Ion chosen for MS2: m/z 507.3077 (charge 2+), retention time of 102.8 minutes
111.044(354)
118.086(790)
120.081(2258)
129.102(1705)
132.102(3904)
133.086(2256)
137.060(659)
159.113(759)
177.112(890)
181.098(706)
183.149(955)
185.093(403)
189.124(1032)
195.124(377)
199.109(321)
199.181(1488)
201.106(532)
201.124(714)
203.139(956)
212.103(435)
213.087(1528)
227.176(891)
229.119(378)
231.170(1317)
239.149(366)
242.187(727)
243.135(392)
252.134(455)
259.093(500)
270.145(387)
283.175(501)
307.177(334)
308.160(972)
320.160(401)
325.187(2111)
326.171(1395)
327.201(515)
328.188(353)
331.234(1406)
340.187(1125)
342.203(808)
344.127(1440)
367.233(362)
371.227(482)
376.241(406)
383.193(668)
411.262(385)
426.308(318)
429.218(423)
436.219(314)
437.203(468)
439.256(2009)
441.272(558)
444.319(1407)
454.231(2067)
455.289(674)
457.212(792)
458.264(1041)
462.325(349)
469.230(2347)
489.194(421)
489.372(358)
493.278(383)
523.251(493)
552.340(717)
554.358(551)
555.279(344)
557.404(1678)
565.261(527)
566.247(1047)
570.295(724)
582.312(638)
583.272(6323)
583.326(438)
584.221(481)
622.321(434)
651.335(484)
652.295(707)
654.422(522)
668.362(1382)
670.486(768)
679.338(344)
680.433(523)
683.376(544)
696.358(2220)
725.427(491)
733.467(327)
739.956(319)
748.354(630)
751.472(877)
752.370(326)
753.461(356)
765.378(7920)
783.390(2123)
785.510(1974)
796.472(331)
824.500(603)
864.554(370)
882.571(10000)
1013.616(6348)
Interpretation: MPDIIIKAL, probability 0.99
Modifications: none
Elemental formula: C47H84N10O12S
Precursor error: +1.7 ppm
Matched intensity: 30%
Bonds covered: 8 of 8
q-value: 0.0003
Protein: Tuberin (TSC2, P49815)
Position in protein: 815-823
Species: Homo sapiens
Measured neutral mass: 1012.601 Da
Matched peaks: 132.102 y(1)+, 201.106 a(2)+, 203.139 y(2)+, 326.171 internal-PDI, 331.234 y(3)+, 342.203 internal-DII, 344.127 b(3)+, 426.308 y(4)-H2O+, 429.218 a(4)+, 439.256 internal-PDII, 444.319 y(4)+, 455.289 internal-DIII, 457.212 b(4)+, 552.340 internal-PDIII, 557.404 y(5)+, 570.295 b(5)+, 670.486 y(6)+, 680.433 internal-PDIIIK, 683.376 b(6)+, 785.510 y(7)+, 864.554 y(8)-H2O+, 882.571 y(8)+

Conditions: Sample organism: Homo sapiens. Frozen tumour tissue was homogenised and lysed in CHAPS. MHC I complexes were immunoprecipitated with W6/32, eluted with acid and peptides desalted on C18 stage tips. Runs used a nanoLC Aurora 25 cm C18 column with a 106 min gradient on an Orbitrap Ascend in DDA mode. Sample details: material: primary tumor tissue (rectum); clinical group: rectum adenocarcinoma; extract: HLA class I peptides (W6/32 immunoprecipitation). Was there a digestion step? No, the peptides were measured without protease treatment. Acquisition was done on Orbitrap Ascend.